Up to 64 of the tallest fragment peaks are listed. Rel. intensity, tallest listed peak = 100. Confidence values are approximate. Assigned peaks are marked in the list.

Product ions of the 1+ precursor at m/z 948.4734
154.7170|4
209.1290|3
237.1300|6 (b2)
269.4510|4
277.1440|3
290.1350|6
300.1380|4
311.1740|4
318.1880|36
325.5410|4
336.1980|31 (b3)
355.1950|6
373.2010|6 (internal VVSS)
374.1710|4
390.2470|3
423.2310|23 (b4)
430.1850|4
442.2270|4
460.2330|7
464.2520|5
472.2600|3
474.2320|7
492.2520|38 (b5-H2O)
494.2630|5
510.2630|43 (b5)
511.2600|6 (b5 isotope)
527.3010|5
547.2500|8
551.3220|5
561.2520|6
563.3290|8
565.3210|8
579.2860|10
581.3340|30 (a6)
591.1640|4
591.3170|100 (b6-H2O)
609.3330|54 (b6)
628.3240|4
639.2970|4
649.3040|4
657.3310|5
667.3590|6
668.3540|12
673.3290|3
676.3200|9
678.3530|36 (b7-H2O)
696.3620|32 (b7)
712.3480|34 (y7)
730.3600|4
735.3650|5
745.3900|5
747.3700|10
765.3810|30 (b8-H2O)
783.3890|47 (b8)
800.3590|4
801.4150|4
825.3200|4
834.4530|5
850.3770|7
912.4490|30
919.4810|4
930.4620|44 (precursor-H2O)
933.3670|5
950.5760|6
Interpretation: HVVSSVSSF, 0.99
Mods: none | Matched intensity: 64% | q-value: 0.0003 | From protein: HEAT repeat-containing protein 5A (HEATR5A, Q86XA9) | Protein positions: 823-831 | Species: Homo sapiens | Observed mass: 947.466 Da

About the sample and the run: Derived from Homo sapiens. Recorded for this sample: material: pleural effusion cells; clinical group: epithelioid malignant pleural mesothelioma; extract: HLA class I peptides (W6/32 immunoprecipitation). Was there a digestion step? No, the peptides were measured without protease treatment. Note that the instrument was Bruker Daltonics timsTOF series.